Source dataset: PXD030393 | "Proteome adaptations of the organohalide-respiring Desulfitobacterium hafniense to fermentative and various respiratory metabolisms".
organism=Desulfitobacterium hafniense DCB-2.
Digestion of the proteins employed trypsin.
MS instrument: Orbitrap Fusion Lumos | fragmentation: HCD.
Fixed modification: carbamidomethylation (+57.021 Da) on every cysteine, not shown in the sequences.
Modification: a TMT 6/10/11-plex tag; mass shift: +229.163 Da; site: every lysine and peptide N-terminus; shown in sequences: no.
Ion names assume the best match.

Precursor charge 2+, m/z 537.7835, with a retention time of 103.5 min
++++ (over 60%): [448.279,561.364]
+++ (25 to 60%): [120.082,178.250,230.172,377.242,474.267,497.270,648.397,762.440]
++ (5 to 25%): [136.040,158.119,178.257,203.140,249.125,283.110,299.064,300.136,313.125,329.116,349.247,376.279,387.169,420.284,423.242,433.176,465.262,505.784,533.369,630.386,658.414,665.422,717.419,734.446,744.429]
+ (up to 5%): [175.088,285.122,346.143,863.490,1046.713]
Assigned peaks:
m/z 313.125: y2+ +M[Oxidation]F
m/z 377.242: b1+ +F
m/z 448.279: b2+ +A
m/z 561.364: b3+ +I
m/z 648.397: b4+ +S
m/z 762.440: b5+ +N
m/z 249.125: y2-CH4SO+
m/z 630.386: b4-H2O+
m/z 744.429: b5-H2O+
m/z 349.247: a1+
m/z 420.284: a2+
m/z 533.369: a3+
m/z 734.446: a5+
m/z 505.784: parent-CH4SO++
m/z 120.082: immonium F
m/z 230.172: intact tag
First choice: FAISNM[Oxidation]F (98%)
Formula: C47[13C]4H76N9[15N]O13S; Bond coverage: 5 of 6; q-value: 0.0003; Protein match: Tryptophanase (tnaA, Q24Q61); Location: 123-129; Organism: Desulfitobacterium hafniense; Stretches of unproven order: M6-F7